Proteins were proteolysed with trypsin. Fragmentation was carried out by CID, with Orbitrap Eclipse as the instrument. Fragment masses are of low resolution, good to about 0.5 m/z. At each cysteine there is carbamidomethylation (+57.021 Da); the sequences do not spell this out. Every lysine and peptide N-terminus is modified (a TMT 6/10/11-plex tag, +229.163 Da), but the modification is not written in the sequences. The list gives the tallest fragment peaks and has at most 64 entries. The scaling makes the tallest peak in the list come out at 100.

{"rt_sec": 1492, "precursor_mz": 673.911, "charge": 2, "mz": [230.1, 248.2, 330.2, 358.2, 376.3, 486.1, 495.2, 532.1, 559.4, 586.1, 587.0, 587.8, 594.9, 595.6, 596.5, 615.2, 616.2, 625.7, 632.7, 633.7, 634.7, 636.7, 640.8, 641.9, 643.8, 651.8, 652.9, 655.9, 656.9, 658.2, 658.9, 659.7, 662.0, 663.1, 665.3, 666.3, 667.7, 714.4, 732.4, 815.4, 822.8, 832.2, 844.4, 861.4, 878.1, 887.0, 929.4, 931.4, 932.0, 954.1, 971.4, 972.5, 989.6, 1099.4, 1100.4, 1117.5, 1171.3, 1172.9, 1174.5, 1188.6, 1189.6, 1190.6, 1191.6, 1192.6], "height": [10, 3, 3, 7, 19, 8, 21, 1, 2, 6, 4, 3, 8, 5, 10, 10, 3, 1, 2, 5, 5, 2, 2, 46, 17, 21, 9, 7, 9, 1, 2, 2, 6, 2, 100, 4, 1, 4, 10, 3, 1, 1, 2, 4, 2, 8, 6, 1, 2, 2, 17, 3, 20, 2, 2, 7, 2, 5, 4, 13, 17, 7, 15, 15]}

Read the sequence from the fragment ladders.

The precursor's neutral mass is 1345.807 Da, given m/z 673.911 and charge 2+.

y ions in order from the C-terminus, measured from water plus a proton (19.018):
y1 376.3: +357.3 = K(+229.16)
y? 732.4: +356.1 = a stretch that the mass alone does not identify
y? 861.4: +129.0 = E
y? 989.6: +128.2 = Q
From the last y ion up to MH+: 357.2 = Q with the terminal +229.16

b ladder, read from the N-terminal end, beginning with a proton (1.007):
b2 486.1: +485.1 = a mass that would fit Q + Q, after taking off the terminal +229.16
b3 615.2: +129.1 = E
b5 815.4: +200.2 = tentatively A + E, or L/I + S, or T + V, order unknown
b6 971.4: +156.0 = R
MH+ - H2O - last b ion: 357.4 = K(+229.16)

From these steps alone: QQE[200.2]RK.

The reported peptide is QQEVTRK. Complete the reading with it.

- VT: calculated 200.116, observed 200.2
The peptide's calculated mass is 1345.808 Da.

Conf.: high
Assigned peaks:
| m/z | ion |
|---|---|
| 376.3 | y1 |
| 732.4 | y4 |
| 861.4 | y5 |
| 989.6 | y6 |
| 495.2 | y6^2 |
| 486.1 | b2 |
| 615.2 | b3 |
| 815.4 | b5 |
| 971.4 | b6 |
| 330.2 | a1 |
| 665.3 | parent-H2O^2 |
| 616.2 | b3 isotope |